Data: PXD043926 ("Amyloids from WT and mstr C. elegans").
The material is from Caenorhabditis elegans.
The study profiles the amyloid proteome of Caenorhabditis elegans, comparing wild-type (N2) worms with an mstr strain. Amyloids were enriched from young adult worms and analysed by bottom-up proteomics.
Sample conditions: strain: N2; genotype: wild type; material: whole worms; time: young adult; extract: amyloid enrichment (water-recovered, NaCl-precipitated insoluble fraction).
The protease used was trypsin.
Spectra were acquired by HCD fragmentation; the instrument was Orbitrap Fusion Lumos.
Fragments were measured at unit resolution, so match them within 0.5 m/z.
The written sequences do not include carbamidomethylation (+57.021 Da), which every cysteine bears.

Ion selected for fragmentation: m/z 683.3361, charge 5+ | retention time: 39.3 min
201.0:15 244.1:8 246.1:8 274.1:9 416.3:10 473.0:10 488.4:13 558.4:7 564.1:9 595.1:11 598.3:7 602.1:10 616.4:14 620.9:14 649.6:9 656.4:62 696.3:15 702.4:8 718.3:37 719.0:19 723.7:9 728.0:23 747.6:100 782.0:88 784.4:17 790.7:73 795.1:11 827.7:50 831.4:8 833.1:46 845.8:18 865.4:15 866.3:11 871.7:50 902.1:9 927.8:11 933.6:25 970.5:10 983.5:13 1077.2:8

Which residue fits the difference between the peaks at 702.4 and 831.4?
Observed 129.0, residue mass 129.0, matched to glutamate (E).

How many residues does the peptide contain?
27 residues.

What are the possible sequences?
1. AEWTQWDQESWYLKPYLDEIEAEKKAR (0.99)

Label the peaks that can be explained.
| m/z | ion |
|---|---|
| 246.1 | y2 |
| 702.4 | y6 |
| 831.4 | y7 |
| 416.3 | y7^2 |
| 473.0 | y8^2 |
| 595.1 | y10^2 |
| 845.8 | y14^2 |
| 564.1 | y14^3 |
| 902.1 | y15^2 |
| 602.1 | y15^3 |
| 983.5 | y16^2 |
| 656.4 | y16^3 |
| 718.3 | y17^3 |
| 747.6 | y18^3 |
| 833.1 | y20^3 |
| 933.6 | y22^3 |
| 201.0 | b2 |
| 488.4 | b4 |
| 616.4 | b5 |
| 598.3 | b5-H2O |
| 784.4 | b6-H2O or y19-H2O^3 |

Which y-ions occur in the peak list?
y2, y6, y7, y8, y10, y14, y15, y16, y17, y18, y20 and y22.

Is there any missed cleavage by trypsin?
Uncut after K24 and K25; total 2.

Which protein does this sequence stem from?
Cytochrome b-c1 complex subunit 7 (CELE_T02H6.11, Q9N5E4), residues 89 to 115.

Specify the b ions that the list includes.
b2, b4 and b5.